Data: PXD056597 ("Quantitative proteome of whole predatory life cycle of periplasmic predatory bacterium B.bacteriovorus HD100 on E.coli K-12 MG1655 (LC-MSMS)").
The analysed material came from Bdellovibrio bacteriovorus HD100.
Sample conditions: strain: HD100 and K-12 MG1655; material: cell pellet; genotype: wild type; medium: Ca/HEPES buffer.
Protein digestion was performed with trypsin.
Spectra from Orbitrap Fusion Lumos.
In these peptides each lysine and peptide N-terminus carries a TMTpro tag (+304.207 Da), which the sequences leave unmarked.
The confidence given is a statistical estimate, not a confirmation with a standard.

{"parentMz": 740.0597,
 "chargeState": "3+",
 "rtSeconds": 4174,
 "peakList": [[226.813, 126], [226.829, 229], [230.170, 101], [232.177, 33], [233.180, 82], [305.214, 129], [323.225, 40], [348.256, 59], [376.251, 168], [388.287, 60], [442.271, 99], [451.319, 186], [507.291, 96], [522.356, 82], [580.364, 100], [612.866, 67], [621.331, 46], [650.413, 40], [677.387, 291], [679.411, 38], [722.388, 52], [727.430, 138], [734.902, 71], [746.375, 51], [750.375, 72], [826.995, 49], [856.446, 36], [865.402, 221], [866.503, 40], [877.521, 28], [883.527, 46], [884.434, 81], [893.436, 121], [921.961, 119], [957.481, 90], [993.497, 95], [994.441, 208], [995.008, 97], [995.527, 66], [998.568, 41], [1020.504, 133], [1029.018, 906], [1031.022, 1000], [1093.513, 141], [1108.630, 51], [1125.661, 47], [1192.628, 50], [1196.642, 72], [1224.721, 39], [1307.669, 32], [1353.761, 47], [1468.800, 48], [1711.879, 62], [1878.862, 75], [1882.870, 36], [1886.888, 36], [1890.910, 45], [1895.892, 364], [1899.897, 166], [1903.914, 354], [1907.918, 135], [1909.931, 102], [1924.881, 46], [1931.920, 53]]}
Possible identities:
  AMNEDEVIERFEK | 99%
Modified residues: only the fixed ones | Precursor error: -1.1 ppm | Intensity explained: 35% | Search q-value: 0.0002 | Protein match: DUF4375 domain-containing protein (Bd1651, Q6MMH9) | Position in protein: 78-90 | Observed mass: 2217.157 Da
Ion assignments:
677.387 → y8^2
865.402 → b5
994.441 → b6
451.319 → y1
376.251 → b1
1093.513 → b7
727.430 → y3
305.214 → cleaved tag
921.961 → y12^2
580.364 → y2
442.271 → y4^2
507.291 → b2
884.434 → b12^2
750.375 → b4
734.902 → y9^2
612.866 → y7^2
1711.879 → y11
348.256 → a1
746.375 → b10^2
1108.630 → y6-NH3
1468.800 → y9
1353.761 → y8
1125.661 → y6
883.527 → y4
621.331 → b3
866.503 → y4-NH3
1224.721 → y7
856.446 → y11^2